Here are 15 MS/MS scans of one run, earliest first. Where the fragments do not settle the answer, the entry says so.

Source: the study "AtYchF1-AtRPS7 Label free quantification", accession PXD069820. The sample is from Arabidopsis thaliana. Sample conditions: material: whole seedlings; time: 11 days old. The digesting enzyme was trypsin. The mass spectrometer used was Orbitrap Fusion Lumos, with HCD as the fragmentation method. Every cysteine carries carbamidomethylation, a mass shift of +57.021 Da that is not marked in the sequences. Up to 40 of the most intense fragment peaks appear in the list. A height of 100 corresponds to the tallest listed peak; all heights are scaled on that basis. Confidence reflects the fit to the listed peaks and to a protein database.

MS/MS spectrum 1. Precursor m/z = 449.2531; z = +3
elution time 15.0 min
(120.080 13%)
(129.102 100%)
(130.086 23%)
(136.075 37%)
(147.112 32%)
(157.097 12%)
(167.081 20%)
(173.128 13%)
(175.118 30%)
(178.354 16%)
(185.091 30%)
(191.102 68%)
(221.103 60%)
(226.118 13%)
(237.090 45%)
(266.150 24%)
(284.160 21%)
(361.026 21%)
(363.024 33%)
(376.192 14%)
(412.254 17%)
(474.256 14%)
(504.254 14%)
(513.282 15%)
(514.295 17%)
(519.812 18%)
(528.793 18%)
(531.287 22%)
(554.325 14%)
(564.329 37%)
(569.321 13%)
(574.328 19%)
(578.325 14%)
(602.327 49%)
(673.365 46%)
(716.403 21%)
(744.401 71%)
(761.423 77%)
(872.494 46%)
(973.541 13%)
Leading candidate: SRLSSAAAKPSVTA
Estimated confidence: secure, 99%
Fragment annotation: 191.102 = y2; 266.150 = b5^2; 284.160 = internal PSV; 412.254 = internal KPSV; 474.256 = y5; 513.282 = b5-H2O; 528.793 = b11^2; 531.287 = b5; 569.321 = b12-H2O^2; 574.328 = a6; 578.325 = b12^2; 602.327 = b6; 673.365 = b7; 716.403 = a8; 744.401 = b8; 872.494 = b9

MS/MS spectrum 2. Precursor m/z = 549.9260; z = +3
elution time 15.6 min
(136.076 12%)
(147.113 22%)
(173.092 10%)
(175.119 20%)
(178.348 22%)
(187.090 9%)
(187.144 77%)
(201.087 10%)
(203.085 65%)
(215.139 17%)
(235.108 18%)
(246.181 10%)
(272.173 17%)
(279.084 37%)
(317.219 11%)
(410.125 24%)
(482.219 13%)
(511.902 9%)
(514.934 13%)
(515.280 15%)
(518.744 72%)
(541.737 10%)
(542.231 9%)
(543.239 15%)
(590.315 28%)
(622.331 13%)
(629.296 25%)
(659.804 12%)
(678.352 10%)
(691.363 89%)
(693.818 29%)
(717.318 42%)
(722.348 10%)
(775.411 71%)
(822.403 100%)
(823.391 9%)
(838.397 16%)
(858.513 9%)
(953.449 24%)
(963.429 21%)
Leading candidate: TLDGGEDGQPPDKYR
Estimated confidence: probable, 90%
Fragment annotation: 136.076 = imm(Y); 175.119 = y1; 187.144 = a2; 215.139 = b2; 659.804 = y12^2; 678.352 = y5; 717.318 = y13^2; 775.411 = y6
Looks chimeric with: M[Oxidation]MMTSGEAVK [z=2] - 147.113 = y1; 246.181 = y2; 279.084 = b2; 317.219 = y3; 410.125 = b3; 590.315 = y6; 691.363 = y7; 822.403 = y8; 953.449 = y9

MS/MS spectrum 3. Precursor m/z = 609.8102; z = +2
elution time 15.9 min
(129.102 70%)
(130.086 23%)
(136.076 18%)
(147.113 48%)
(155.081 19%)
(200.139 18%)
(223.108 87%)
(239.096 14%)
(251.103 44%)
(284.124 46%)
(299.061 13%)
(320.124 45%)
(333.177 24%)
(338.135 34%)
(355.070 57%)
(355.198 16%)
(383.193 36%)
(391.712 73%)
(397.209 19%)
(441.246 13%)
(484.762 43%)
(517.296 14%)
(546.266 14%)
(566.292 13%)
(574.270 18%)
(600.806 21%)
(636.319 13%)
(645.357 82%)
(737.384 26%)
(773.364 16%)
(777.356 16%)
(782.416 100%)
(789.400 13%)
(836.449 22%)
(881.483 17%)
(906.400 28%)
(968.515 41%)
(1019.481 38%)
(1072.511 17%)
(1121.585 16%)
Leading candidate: AKIEAAMEEAR
Estimated confidence: favoured, 80%
Fragment annotation: 200.139 = b2; 600.806 = precursor-H2O^2; 777.356 = y7; 906.400 = y8; 1019.481 = y9

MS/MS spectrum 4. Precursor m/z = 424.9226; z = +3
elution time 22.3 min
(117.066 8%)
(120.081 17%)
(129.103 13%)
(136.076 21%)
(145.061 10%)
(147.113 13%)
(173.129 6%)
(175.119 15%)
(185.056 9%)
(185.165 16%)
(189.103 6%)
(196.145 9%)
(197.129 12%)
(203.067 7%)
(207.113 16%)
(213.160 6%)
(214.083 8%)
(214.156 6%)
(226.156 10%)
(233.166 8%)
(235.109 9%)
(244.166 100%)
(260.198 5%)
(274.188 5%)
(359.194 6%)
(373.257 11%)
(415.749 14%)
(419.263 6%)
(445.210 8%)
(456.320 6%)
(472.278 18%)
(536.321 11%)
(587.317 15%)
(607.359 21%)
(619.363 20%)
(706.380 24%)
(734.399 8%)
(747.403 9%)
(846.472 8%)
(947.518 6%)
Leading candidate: IVLTVDNVSGKK
Estimated confidence: probable, 90%
Fragment annotation: 129.103 = y1-H2O; 147.113 = y1; 185.165 = a2; 213.160 = b2; 419.263 = y4; 747.403 = y7; 846.472 = y8; 947.518 = y9

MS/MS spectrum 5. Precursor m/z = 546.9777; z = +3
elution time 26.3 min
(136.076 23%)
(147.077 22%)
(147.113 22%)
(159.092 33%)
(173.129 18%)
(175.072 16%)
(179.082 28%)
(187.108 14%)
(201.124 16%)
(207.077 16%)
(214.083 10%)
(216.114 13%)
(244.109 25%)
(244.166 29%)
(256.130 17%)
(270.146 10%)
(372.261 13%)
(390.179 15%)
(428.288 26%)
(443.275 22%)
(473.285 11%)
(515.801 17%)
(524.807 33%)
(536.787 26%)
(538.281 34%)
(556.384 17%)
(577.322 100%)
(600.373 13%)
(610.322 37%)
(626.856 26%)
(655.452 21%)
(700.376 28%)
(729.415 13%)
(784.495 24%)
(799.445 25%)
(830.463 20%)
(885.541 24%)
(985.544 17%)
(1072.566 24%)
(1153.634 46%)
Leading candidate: LSSVVPASVVGENKPR
Estimated confidence: probable, 90%
Fragment annotation: 173.129 = a2; 201.124 = b2; 256.130 = internal PAS; 270.146 = b3-H2O; 577.322 = y11^2; 626.856 = y12^2; 700.376 = y6; 799.445 = y7; 985.544 = y9; 1153.634 = y11

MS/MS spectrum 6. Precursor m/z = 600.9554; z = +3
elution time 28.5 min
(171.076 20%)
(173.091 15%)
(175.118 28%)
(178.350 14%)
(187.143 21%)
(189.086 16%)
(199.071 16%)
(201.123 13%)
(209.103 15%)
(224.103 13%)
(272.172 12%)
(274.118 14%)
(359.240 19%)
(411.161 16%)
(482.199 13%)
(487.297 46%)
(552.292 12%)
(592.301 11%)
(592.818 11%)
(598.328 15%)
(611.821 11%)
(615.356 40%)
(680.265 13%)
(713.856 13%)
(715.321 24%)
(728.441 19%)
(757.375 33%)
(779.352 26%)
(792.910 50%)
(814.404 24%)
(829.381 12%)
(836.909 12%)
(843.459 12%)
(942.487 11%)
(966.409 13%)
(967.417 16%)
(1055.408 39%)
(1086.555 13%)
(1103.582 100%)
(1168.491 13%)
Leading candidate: ESASDAHPYDIQQLAR
Estimated confidence: secure, 99%
Fragment annotation: 175.118 = y1; 189.086 = a2; 199.071 = b2-H2O; 209.103 = internal AH; 359.240 = y3; 411.161 = internal SDAH; 487.297 = y4; 552.292 = y9^2; 598.328 = y5-NH3; 611.821 = y10-H2O^2; 615.356 = y5; 680.265 = b7-H2O; 713.856 = y12^2; 728.441 = y6; 757.375 = y13^2; 843.459 = y7; 1055.408 = b10-H2O; 1086.555 = y9-NH3; 1103.582 = y9; 1168.491 = b11-H2O

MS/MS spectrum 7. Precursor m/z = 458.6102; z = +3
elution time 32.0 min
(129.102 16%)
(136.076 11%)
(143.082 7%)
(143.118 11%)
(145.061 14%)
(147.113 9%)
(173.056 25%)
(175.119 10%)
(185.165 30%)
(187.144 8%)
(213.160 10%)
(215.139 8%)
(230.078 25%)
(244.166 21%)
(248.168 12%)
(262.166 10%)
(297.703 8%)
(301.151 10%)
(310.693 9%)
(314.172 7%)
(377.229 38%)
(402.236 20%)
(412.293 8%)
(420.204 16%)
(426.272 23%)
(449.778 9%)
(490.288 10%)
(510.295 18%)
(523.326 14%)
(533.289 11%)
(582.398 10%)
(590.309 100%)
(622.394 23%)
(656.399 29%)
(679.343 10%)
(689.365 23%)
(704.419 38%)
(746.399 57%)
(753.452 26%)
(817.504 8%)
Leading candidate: KAVLIGINYPGTK
Estimated confidence: probable, 90%
Fragment annotation: 129.102 = y1-H2O; 136.076 = imm(Y); 147.113 = y1; 402.236 = y4; 412.293 = b4; 582.398 = b6; 679.343 = y6

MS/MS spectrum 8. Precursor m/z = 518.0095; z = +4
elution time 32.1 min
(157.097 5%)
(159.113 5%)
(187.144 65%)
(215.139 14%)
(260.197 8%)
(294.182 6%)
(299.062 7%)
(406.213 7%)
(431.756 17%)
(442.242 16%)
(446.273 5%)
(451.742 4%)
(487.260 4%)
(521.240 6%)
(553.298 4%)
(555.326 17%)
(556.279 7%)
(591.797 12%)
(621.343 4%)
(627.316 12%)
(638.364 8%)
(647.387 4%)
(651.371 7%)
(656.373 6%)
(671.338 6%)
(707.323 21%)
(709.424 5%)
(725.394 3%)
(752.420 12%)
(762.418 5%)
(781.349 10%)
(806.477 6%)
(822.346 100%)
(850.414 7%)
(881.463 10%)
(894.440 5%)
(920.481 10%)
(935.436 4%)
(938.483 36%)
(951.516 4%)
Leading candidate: RIEINCATCGGHLGHVFK
Estimated confidence: uncertain, 60%
Fragment annotation: 294.182 = y2; 556.279 = y10^2; 951.516 = y9

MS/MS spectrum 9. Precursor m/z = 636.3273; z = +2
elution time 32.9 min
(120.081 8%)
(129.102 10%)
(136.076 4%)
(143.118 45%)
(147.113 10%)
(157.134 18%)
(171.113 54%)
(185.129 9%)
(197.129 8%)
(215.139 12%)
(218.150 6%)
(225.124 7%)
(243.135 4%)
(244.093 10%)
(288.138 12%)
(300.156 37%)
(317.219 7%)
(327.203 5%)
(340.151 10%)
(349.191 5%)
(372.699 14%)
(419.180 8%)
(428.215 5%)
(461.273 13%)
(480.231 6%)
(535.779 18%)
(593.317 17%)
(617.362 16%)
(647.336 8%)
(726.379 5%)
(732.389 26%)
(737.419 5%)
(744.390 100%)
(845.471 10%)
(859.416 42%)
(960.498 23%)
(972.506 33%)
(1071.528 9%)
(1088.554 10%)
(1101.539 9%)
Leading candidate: GLEIDPSNEGLK
Estimated confidence: secure, 99%
Fragment annotation: 129.102 = y1-H2O; 143.118 = a2; 147.113 = y1; 171.113 = b2; 215.139 = internal LE-CO; 225.124 = internal LE-H2O; 243.135 = internal LE; 244.093 = internal NE; 300.156 = b3; 317.219 = y3; 372.699 = y7^2; 647.336 = y6; 726.379 = y7-H2O; 744.390 = y7; 859.416 = y8; 972.506 = y9; 1101.539 = y10
Looks chimeric with: ALQDIDGVSNLK [z=2] - 185.129 = b2; 428.215 = b4; 461.273 = y4; 617.362 = y6; 732.389 = y7; 845.471 = y8; 960.498 = y9; 1088.554 = y10

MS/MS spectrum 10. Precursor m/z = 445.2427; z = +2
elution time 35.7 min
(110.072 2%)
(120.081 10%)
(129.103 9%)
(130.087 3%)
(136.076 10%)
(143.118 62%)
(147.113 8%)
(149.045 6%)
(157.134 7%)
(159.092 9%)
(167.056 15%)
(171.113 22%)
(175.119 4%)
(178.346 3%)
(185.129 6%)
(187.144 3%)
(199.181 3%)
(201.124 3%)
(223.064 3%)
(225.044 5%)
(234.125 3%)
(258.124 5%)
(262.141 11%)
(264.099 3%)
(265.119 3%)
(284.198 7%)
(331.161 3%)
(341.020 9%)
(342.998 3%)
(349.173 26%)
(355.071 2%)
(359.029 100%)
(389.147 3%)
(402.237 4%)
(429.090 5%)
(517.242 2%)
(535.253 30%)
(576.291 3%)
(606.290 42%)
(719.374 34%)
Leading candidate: GLLAWSDK
Estimated confidence: secure, 99%
Fragment annotation: 129.103 = y1-H2O; 130.087 = y1-NH3; 143.118 = a2; 147.113 = y1; 157.134 = internal LA-CO; 159.092 = imm(W); 171.113 = b2; 185.129 = internal LA; 258.124 = internal AW; 262.141 = y2; 284.198 = b3; 331.161 = y3-H2O; 349.173 = y3; 389.147 = internal WSD; 517.242 = y4-H2O; 535.253 = y4; 606.290 = y5; 719.374 = y6

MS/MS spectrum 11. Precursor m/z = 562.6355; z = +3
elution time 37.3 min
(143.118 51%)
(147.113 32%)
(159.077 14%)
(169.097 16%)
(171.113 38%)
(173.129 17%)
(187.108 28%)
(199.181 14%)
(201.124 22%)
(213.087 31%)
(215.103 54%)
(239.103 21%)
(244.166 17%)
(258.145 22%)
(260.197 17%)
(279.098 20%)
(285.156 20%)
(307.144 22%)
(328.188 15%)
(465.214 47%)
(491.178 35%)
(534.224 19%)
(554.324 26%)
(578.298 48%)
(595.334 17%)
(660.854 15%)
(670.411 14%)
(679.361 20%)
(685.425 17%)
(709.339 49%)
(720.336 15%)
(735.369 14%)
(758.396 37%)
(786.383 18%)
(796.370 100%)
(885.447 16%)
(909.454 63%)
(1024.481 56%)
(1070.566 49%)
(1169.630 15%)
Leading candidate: VASASTVSNLDHMIIK
Estimated confidence: probable, 90%
Fragment annotation: 143.118 = a2; 147.113 = y1; 171.113 = b2; 258.145 = b3; 260.197 = y2; 679.361 = y12^2; 758.396 = y14^2; 1070.566 = y9; 1169.630 = y10
Looks chimeric with: VDLSMLGTCK [z=2] - 215.103 = b2; 307.144 = y2; 328.188 = b3; 465.214 = y4; 578.298 = y5; 709.339 = y6; 796.370 = y7; 909.454 = y8; 1024.481 = y9

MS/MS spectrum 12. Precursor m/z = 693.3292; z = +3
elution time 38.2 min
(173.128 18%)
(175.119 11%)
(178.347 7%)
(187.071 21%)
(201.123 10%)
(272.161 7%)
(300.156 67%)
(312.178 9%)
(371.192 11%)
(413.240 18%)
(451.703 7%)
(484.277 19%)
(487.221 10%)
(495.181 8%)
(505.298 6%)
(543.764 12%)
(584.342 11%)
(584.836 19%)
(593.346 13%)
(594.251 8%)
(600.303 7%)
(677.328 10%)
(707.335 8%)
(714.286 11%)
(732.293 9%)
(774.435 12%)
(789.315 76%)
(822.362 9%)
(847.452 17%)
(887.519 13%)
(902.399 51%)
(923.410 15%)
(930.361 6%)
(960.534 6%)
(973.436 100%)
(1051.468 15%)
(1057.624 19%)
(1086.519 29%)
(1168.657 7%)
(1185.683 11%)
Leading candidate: HAFGDGESESTLNDLGLTSK
Estimated confidence: probable, 90%
Fragment annotation: 505.298 = y5; 714.286 = b7; 847.452 = y8; 930.361 = b9; 960.534 = y9
Looks chimeric with: DALIALGCMEHR [z=2] - 175.119 = y1; 187.071 = b2; 300.156 = b3; 312.178 = y2; 413.240 = b4; 484.277 = b5; 732.293 = y5; 789.315 = y6; 902.399 = y7; 973.436 = y8; 1086.519 = y9

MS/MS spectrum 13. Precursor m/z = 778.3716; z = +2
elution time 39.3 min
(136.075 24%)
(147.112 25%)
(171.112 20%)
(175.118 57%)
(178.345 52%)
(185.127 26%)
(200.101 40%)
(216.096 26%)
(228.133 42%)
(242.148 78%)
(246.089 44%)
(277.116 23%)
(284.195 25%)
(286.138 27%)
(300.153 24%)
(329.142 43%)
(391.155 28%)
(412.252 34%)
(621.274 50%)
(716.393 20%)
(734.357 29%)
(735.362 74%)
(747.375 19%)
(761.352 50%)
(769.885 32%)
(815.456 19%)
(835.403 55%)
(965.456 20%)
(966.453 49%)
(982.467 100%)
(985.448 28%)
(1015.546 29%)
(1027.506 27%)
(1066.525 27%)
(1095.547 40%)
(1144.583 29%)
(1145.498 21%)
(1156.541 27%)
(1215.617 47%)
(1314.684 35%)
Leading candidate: MNSQIFTLGCTQR
Estimated confidence: secure, 99%
Fragment annotation: 175.118 = y1; 246.089 = b2; 621.274 = y5; 734.357 = y6; 835.403 = y7; 982.467 = y8; 1095.547 = y9

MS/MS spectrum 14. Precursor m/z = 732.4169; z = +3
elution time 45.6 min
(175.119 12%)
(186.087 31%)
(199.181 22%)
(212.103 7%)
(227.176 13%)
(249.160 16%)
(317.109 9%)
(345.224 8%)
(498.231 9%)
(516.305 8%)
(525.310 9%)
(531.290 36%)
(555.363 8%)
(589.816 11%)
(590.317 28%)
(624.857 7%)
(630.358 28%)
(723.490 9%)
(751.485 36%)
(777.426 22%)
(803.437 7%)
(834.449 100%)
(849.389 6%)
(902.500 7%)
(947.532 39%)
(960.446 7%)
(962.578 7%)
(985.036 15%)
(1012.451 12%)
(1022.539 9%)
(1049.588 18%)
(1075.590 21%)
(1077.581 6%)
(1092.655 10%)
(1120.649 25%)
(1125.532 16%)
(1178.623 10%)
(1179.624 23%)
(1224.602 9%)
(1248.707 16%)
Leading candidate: LLTARPVPNSAQLGFVGEVAR
Estimated confidence: secure, 99%
Fragment annotation: 175.119 = y1; 199.181 = a2; 212.103 = internal PN; 227.176 = b2; 345.224 = y3; 498.231 = internal PNSAQ; 516.305 = b10-H2O^2; 525.310 = b10^2; 531.290 = y5; 555.363 = b5; 624.857 = b12^2; 630.358 = y6; 723.490 = a7; 751.485 = b7; 777.426 = y7; 834.449 = y8; 947.532 = y9; 962.578 = b9; 985.036 = y19^2; 1075.590 = y10; 1092.655 = a11; 1120.649 = b11; 1248.707 = b12

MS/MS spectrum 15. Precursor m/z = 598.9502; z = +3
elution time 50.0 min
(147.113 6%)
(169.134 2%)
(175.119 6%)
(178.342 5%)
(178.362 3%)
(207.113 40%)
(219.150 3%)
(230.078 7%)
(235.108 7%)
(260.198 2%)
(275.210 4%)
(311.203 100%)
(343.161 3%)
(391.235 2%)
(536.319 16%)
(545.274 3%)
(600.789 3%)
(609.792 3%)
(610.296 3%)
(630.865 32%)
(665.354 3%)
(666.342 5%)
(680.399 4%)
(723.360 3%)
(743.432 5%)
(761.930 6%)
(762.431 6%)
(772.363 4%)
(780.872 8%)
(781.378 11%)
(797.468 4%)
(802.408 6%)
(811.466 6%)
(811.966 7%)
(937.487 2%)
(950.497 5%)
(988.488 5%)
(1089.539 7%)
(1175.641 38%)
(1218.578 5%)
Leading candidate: SFDNLETWHEEFLK
Estimated confidence: secure, 99%
Fragment annotation: 147.113 = y1; 207.113 = a2; 235.108 = b2; 260.198 = y2; 343.161 = internal DNL; 545.274 = y8^2; 600.789 = y9-H2O^2; 609.792 = y9^2; 610.296 = y9^2+i; 665.354 = y5; 666.342 = y10^2; 723.360 = y11^2; 772.363 = y12-NH3^2; 780.872 = y12^2; 781.378 = y12^2+i; 802.408 = y6; 988.488 = y7; 1089.539 = y8; 1218.578 = y9